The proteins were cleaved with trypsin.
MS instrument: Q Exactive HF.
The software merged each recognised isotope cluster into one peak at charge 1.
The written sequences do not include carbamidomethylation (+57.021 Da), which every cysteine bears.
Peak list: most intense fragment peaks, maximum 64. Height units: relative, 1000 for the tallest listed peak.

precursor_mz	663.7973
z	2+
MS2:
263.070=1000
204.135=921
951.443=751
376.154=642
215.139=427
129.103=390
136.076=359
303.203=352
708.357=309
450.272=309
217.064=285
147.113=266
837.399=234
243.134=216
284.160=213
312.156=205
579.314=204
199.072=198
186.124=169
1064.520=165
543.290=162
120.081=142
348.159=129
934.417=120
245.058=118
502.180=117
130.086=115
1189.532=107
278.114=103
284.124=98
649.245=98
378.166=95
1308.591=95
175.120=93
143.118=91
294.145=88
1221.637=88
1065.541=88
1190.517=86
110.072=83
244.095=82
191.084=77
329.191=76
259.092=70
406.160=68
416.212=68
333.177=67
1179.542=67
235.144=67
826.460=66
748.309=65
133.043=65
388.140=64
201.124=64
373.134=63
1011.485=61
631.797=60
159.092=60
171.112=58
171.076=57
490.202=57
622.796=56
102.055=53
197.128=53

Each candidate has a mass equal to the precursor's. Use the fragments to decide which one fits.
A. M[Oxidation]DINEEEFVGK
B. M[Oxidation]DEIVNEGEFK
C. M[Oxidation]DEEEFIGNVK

Answer: A (M[Oxidation]DINEEEFVGK). b and y ions that find a matching peak: 12 for A, 4 for B and 4 for C.

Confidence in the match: 99%
Peak assignments:
y1 +K: 147.113
y2 +G: 204.135
y3 +V: 303.203
y4 +F: 450.272
y5 +E: 579.314
y6 +E: 708.357
y7 +E: 837.399
y8 +N: 951.443
y9 +I: 1064.520
b2 +M[Oxidation]D: 263.070
b3 +I: 376.154
b4 +N: 490.202
y1-H2O: 129.103
y1-NH3: 130.086
y2-H2O: 186.124
y8-NH3: 934.417
b2-CH4SO: 199.072
b2-H2O: 245.058
b3-CH4SO: 312.156
a3: 348.159
precursor-CH4SO++: 631.797
internal NE: 244.095
internal EE: 259.092
internal NEE: 373.134
internal EEF: 406.160
internal NEEE: 502.180
imm E: 102.055
imm F: 120.081